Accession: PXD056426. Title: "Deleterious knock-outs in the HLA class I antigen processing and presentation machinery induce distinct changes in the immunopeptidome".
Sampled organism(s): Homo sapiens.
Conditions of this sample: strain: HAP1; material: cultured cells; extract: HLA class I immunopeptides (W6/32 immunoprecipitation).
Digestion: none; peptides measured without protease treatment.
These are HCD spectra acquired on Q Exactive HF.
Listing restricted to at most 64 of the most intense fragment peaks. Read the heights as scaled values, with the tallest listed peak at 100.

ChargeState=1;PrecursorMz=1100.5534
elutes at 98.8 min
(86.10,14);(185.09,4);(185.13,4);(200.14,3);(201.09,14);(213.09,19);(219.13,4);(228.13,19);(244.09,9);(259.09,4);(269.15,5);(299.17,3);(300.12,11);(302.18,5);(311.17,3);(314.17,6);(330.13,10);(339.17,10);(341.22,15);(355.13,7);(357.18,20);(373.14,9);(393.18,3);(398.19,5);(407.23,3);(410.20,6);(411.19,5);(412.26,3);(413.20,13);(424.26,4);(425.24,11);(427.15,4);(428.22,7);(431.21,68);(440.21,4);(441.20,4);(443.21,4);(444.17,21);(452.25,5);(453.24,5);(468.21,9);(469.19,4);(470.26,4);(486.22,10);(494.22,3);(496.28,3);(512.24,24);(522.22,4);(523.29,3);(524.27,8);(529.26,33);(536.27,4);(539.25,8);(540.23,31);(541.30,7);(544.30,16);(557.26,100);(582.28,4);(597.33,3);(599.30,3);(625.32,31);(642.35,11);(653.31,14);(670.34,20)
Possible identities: {"AEENLIPDSL": "60%", "EDQLALPDSI": "40%"}
Precursor neutral mass: 1099.546 Da
Fragment matches under the best match:
(86.10,14) <imm L/I>;(185.09,4) <int(PD-CO)>;(185.13,4) <?>;(200.14,3) <int(NL-CO)>;(201.09,14) <b2>;(213.09,19) <int(PD)>;(219.13,4) <y2>;(228.13,19) <int(NL)>;(244.09,9) <int(EN)>;(259.09,4) <int(EE)>;(269.15,5) <?>;(299.17,3) <?>;(300.12,11) <int(PDS)>;(302.18,5) <?>;(311.17,3) <?>;(314.17,6) <?>;(330.13,10) <b3>;(339.17,10) <int(ENL-H2O)>;(341.22,15) <int(NLI)>;(355.13,7) <int(EEN-H2O)>;(357.18,20) <int(ENL)>;(373.14,9) <int(EEN)>;(393.18,3) <?>;(398.19,5) <?>;(407.23,3) <?>;(410.20,6) <?>;(411.19,5) <?>;(412.26,3) <?>;(413.20,13) <y4-H2O>;(424.26,4) <?>;(425.24,11) <?>;(427.15,4) <?>;(428.22,7) <?>;(431.21,68) <y4>;(440.21,4) <?>;(441.20,4) <?>;(443.21,4) <?>;(444.17,21) <b4>;(452.25,5) <?>;(453.24,5) <?>;(468.21,9) <?>;(469.19,4) <?>;(470.26,4) <int(ENLI)>;(486.22,10) <int(EENL)>;(494.22,3) <?>;(496.28,3) <?>;(512.24,24) <?>;(522.22,4) <?>;(523.29,3) <?>;(524.27,8) <?>;(529.26,33) <a5>;(536.27,4) <?>;(539.25,8) <b5-H2O>;(540.23,31) <b5-NH3>;(541.30,7) <?>;(544.30,16) <y5>;(557.26,100) <b5>;(582.28,4) <?>;(597.33,3) <?>;(599.30,3) <?>;(625.32,31) <?>;(642.35,11) <a6>;(653.31,14) <b6-NH3>;(670.34,20) <b6>